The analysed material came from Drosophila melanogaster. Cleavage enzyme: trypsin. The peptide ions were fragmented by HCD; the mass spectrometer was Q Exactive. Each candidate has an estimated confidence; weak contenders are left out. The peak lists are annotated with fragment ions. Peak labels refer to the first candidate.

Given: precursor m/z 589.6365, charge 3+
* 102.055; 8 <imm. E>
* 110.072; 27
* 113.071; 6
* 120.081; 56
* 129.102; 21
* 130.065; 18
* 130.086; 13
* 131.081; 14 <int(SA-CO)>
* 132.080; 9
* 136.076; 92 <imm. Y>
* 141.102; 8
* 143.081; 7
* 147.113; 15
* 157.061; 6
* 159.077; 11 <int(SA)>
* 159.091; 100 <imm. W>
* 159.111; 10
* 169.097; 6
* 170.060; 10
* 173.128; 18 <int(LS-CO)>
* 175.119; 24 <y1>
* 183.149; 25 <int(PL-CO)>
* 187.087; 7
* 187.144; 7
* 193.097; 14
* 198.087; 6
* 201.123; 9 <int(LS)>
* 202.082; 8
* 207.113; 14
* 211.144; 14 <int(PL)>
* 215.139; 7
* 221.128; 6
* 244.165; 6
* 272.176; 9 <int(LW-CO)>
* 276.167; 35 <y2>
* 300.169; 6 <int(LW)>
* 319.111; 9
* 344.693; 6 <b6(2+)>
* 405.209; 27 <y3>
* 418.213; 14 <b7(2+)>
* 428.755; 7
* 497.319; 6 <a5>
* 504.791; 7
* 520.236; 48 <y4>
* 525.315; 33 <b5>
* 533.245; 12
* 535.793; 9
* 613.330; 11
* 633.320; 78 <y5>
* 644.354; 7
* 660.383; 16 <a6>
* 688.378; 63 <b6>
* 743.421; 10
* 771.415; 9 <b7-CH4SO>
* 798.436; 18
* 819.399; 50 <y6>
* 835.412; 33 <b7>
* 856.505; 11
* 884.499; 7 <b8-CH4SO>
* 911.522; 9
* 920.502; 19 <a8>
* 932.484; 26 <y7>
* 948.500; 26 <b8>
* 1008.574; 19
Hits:
1. RPLSAYM[Oxidation]LWLN[Deamidated]ETR (99%)
PTMs: oxidation on M7 and deamidation on N11
Elemental formula: C79H123N21O23S
Calculated monoisotopic mass: 1765.8821 Da
Precursor error: +3.1 ppm
Share of listed intensity explained: 67%
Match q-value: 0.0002
Organism: Drosophila melanogaster
Precursor neutral mass: 1765.888 Da